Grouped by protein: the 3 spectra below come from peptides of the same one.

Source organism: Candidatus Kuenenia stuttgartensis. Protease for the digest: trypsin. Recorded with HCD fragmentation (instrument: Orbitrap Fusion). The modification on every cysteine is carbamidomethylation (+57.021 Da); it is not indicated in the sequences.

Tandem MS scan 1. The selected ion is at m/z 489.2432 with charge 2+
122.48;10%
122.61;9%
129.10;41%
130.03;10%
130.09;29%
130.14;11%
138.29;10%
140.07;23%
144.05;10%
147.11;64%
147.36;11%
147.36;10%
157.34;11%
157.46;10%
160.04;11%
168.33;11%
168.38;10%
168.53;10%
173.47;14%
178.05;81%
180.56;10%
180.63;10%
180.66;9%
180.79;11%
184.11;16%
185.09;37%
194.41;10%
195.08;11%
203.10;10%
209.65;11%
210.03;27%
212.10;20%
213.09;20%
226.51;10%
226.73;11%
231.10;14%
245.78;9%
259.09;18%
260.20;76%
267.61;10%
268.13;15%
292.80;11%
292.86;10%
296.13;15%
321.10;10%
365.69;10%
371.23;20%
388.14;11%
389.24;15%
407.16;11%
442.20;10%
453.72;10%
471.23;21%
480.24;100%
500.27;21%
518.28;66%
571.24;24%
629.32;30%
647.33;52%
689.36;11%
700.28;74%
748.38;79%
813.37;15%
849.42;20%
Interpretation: QTTEEELK
Match probability: 99%
Alternatives: none found
Fragment ions:
- 129.10: y1-H2O
- 130.09: y1-NH3
- 147.11: y1
- 185.09: int. TT-H2O
- 203.10: int. TT
- 212.10: b2-H2O
- 213.09: b2-NH3
- 231.10: int. TE
- 259.09: int. EE
- 260.20: y2
- 365.69: y6-H2O++
- 371.23: y3-H2O
- 388.14: int. EEE
- 389.24: y3
- 442.20: b4-H2O
- 480.24: precursor-H2O++
- 500.27: y4-H2O
- 518.28: y4
- 571.24: b5-H2O
- 629.32: y5-H2O
- 647.33: y5
- 700.28: b6-H2O
- 748.38: y6
- 813.37: b7-H2O
- 849.42: y7

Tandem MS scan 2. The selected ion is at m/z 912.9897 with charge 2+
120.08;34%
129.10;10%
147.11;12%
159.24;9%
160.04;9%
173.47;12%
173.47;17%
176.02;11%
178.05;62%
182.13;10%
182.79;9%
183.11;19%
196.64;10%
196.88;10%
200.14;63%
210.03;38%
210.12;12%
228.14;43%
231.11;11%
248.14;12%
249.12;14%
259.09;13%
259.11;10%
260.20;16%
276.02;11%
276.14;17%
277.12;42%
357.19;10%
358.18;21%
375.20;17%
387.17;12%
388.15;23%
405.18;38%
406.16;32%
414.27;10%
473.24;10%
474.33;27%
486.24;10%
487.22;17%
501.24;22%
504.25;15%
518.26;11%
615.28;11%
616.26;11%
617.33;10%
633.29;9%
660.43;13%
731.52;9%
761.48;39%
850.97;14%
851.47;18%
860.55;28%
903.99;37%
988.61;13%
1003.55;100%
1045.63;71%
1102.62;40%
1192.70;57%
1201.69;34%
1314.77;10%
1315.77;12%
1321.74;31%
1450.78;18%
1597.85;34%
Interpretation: QVFEEFGQVTSVTIIK
Match probability: 99%
Alternatives: none found
Fragment ions:
- 120.08: immonium F
- 129.10: y1-H2O
- 147.11: y1
- 200.14: a2
- 210.12: b2-H2O
- 228.14: b2
- 249.12: int. FE-CO
- 259.09: int. EE
- 259.11: int. FE-H2O
- 260.20: y2
- 277.12: int. FE
- 357.19: b3-H2O
- 358.18: b3-NH3
- 375.20: b3
- 388.15: int. FEE-H2O
- 406.16: int. FEE
- 474.33: y4
- 486.24: b4-H2O
- 487.22: b4-NH3
- 504.25: b4
- 615.28: b5-H2O
- 616.26: b5-NH3
- 633.29: b5
- 660.43: y6
- 761.48: y7
- 860.55: y8
- 903.99: precursor-H2O++
- 988.61: y9
- 1045.63: y10
- 1192.70: y11
- 1321.74: y12
- 1450.78: y13
- 1597.85: y14

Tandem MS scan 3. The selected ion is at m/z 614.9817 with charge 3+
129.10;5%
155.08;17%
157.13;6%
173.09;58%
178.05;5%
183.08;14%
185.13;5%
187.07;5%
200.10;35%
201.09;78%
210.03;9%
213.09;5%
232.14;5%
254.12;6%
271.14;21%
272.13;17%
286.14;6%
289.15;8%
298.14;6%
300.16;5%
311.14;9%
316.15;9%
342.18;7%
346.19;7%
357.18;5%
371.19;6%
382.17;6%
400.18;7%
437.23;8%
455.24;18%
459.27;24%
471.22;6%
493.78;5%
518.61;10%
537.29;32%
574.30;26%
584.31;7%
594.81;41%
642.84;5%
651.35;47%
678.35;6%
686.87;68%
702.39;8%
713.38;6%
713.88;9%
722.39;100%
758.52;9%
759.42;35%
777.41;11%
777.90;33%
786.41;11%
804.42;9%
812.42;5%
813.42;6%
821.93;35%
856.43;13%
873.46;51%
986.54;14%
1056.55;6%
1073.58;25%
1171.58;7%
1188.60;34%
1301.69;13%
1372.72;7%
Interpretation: AEAQAALDSLNGKDLNGR
Match probability: 99%
Alternatives: none found
Fragment ions:
- 157.13: int. AL-CO
- 173.09: a2
- 183.08: b2-H2O
- 185.13: int. AL
- 200.10: int. AQ
- 201.09: b2
- 232.14: y2
- 254.12: b3-H2O
- 271.14: int. AQA
- 272.13: b3
- 298.14: int. LDS-H2O
- 300.16: int. ALD
- 316.15: int. LDS
- 342.18: int. AQAA
- 346.19: y3
- 371.19: int. AALD
- 382.17: b4-H2O
- 400.18: b4
- 437.23: y8++
- 459.27: y4
- 471.22: b5
- 493.78: y9++
- 537.29: y10++
- 574.30: y5
- 594.81: y11++
- 642.84: y12-NH3++
- 651.35: y12++
- 678.35: y13-NH3++
- 686.87: y13++
- 702.39: y6
- 713.38: y14-H2O++
- 713.88: y14-NH3++
- 722.39: y14++
- 759.42: y7
- 777.41: y15-H2O++
- 777.90: y15-NH3++
- 786.41: y15++
- 813.42: y16-NH3++
- 821.93: y16++
- 856.43: y8-NH3
- 873.46: y8
- 986.54: y9
- 1056.55: y10-NH3
- 1073.58: y10
- 1171.58: y11-NH3
- 1188.60: y11
- 1301.69: y12
- 1372.72: y13

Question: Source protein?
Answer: RNA binding protein (rdb1, Q1PYP7, Kuenenia stuttgartiensis).

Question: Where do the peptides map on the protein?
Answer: QTTEEELK (11-18), QVFEEFGQVTSVTIIK (19-34), AEAQAALDSLNGKDLNGR (53-70).

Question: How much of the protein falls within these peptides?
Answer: They cover 42 of 126 residues (33%).